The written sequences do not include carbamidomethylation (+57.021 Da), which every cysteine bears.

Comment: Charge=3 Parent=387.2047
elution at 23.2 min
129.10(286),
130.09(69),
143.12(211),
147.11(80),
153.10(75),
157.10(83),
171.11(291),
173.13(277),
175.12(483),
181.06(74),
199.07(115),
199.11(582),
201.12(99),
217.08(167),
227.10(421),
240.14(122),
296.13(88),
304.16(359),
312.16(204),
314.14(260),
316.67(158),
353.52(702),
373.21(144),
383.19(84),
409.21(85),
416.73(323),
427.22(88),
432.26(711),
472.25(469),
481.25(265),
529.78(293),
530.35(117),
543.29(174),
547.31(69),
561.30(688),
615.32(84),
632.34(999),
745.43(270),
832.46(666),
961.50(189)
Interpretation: TPESLAEKER
Confidence: 0.99
Other possibilities: n/a
Calculated monoisotopic mass: 1158.5881 Da; Backbone bonds with an ion: 9 of 9; Stretches of unproven order: none
Assigned peaks: 171.11 a2, 173.13 int SL-CO, 175.12 y1, 199.07 int ES-H2O, 199.11 b2, 201.12 int SL, 217.08 int ES, 227.10 int PE, 296.13 int PES-H2O, 304.16 y2, 314.14 int PES, 316.67 y5²⁺, 353.52 y9³⁺, 373.21 y6²⁺, 416.73 y7²⁺, 427.22 int PESL, 432.26 y3, 472.25 y8-H2O²⁺, 481.25 y8²⁺, 529.78 y9²⁺, 543.29 y4-H2O, 561.30 y4, 615.32 y5-NH3, 632.34 y5, 745.43 y6, 832.46 y7, 961.50 y8

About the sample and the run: Species sampled: Homo sapiens. Which fragmentation method? HCD.